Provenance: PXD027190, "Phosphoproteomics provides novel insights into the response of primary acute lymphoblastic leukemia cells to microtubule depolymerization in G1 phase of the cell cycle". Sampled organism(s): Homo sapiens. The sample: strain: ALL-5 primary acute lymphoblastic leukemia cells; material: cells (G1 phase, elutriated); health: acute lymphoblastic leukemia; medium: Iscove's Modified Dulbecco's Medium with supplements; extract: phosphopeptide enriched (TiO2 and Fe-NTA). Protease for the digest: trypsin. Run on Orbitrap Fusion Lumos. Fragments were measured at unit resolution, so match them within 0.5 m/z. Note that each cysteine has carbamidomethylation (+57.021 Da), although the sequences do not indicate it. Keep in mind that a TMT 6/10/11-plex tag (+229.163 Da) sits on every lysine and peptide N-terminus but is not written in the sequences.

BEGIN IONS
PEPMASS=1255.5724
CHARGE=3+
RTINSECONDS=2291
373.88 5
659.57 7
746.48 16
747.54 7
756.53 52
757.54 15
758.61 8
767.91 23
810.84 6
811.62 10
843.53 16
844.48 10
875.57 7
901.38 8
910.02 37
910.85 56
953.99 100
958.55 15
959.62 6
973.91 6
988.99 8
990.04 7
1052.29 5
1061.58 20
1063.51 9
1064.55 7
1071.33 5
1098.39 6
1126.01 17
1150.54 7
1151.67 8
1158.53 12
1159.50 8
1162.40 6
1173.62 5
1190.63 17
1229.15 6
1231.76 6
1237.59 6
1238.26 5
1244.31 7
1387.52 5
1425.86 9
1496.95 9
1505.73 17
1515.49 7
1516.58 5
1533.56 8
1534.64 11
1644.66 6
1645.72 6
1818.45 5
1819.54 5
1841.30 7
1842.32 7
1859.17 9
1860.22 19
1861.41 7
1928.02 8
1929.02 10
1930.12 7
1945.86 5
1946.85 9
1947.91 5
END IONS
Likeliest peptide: ALS[+79.9663]EEM[+15.9949]ADTLEEGSASPTSPDYSLDSPGPEK [70%]; alternatively ALSEEM[+15.9949]ADT[+79.9663]LEEGSASPTSPDYSLDSPGPEK [15%]; alternatively ALSEEM[+15.9949]ADTLEEGS[+79.9663]ASPTSPDYSLDSPGPEK [5%]
The site of the modification is ambiguous.
Protein: SAM and SH3 domain-containing protein 3 (SASH3, O75995)
Organism: Homo sapiens
Labelled peaks, taking the likeliest candidate: 659.57: y4; 756.53: y5 +P; 843.53: y6 +S; 958.55: y7 +D; 1158.53: y9 +SL; 910.02: y15(2+); 988.99: y17(2+) +AS; 1126.01: y20(2+) +EGS; 1644.66: b12; 1946.85: b16; 1237.59: y22-18(2+); 1945.86: b17-98; 1173.62: b21-98(2+); 901.38: y15-17(2+) or y15-18(2+); 757.54: y5 iso1; 844.48: y6 iso1; 1159.50: y9 iso1; 1645.72: b12 iso1; 1947.91: b16 iso1